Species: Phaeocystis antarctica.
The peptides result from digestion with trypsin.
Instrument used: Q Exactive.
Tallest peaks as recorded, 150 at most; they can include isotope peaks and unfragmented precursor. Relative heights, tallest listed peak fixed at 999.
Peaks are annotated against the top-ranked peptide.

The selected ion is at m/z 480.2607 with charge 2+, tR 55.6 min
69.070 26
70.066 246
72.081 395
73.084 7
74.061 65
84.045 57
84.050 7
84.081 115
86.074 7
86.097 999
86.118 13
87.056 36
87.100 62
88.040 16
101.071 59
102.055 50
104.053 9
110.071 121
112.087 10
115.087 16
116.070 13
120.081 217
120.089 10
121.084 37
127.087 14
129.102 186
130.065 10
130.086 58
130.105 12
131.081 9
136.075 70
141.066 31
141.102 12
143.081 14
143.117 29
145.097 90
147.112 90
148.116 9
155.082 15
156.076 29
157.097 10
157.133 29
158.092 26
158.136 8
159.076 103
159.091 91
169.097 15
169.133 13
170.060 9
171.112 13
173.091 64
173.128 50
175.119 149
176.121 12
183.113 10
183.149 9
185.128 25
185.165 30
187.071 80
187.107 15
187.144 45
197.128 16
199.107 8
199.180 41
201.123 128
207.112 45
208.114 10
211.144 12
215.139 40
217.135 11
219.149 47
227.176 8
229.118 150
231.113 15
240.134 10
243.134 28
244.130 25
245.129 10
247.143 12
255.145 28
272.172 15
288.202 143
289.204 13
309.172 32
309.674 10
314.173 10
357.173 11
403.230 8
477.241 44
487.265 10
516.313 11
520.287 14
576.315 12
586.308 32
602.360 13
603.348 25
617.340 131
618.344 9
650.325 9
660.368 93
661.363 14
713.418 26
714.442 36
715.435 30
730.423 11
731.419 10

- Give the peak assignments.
  y1+ 175.119 | y2+ 288.202 | y3+ 403.230 | y4+ 516.313 | y5+ 603.348 | y6+ 660.368 | b2+ 187.071 | b4+ 357.173 | y1-NH3+ 158.092 | a1+ 88.040 | a2+ 159.076 | immonium L/I 86.097 | immonium R-NH3 112.087 | immonium L/I isotope 87.100 | y1+ isotope 176.121 | y2+ isotope 289.204

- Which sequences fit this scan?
  DALGSLDIR
P(correct): 99%

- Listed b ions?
  b2 and b4.

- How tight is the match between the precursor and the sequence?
  Using the theoretical m/z of 480.2615, one obtains an error of -1.6 ppm.

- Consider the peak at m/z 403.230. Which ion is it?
  The peak at m/z 403.230 belongs to y3+, i.e. the last 3 residues (DIR), charge 1+.